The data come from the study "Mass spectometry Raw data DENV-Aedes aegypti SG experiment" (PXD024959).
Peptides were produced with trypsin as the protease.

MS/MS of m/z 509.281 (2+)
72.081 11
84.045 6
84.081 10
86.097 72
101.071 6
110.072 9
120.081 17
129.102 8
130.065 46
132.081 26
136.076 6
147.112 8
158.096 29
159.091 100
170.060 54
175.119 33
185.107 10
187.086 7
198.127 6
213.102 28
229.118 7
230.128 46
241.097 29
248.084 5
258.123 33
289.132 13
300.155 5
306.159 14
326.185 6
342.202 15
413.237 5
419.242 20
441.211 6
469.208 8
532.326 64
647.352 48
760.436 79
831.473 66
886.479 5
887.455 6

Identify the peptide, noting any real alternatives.
WALDLLMR
How sure: 99%

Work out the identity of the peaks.
86.097 (immonium L/I); 159.091 (immonium W); 175.119 (y1); 229.118 (int(LD)); 230.128 (a2); 258.123 (b2); 289.132 (y2-NH3); 300.155 (int(ALD)); 306.159 (y2); 342.202 (int(LDL)); 413.237 (int(ALDL)); 419.242 (y3); 532.326 (y4); 647.352 (y5); 760.436 (y6); 831.473 (y7)

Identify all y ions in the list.
y1, y2, y3, y4, y5, y6 and y7.

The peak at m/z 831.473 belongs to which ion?
What appears at m/z 831.473 is y7, namely the last 7 residues (ALDLLMR), charge 1+.

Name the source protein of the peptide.
Carboxypeptidase (AaeL_AAEL009291, Q16W90, Aedes aegypti), residues 466 to 473 (other genes whose proteins hold it: 1).